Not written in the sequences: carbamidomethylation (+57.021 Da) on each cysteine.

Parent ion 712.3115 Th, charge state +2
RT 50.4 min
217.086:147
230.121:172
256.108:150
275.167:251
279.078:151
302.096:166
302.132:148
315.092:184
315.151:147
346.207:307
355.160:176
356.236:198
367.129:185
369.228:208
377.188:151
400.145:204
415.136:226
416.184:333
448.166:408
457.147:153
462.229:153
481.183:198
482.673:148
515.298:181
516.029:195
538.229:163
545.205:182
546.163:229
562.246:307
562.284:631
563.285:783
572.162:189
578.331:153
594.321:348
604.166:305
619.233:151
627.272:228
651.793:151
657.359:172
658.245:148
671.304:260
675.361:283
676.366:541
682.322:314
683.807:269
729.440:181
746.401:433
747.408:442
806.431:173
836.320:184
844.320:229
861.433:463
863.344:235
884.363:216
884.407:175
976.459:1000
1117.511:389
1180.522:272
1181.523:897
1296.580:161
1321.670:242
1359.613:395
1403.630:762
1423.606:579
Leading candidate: GWGM[Oxidation]DDAIDTAQK
Match confidence: high
Lower-ranked matches: none found
Formula: C59H90N16O23S; Theoretical neutral mass: 1422.6085 Da; Matched intensity: 29%; Backbone bonds with an ion: 10 of 12; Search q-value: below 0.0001; Protein match: Pseudouridine-metabolizing bifunctional protein C1861.05 (SPBC1861.05, Q9USY1); Neutral mass: 1422.608 Da; Order taken from the database: D9-T10, Q12-K13
Annotation:
275.17 → y2
346.21 → y3
562.28 → y5
675.36 → y6
746.40 → y7
861.43 → y8
976.46 → y9
562.25 → y10(2+)
1180.52 → y11
683.81 → y12(2+)
448.17 → b4
657.36 → y6-H2O
844.32 → b8-H2O
302.10 → int DDA

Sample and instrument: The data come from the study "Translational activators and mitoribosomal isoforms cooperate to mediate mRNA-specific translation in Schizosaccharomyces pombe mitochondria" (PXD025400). Sample organism: Schizosaccharomyces pombe 927. Digestion was done with trypsin. The experiment used timsTOF Pro as its mass spectrometer.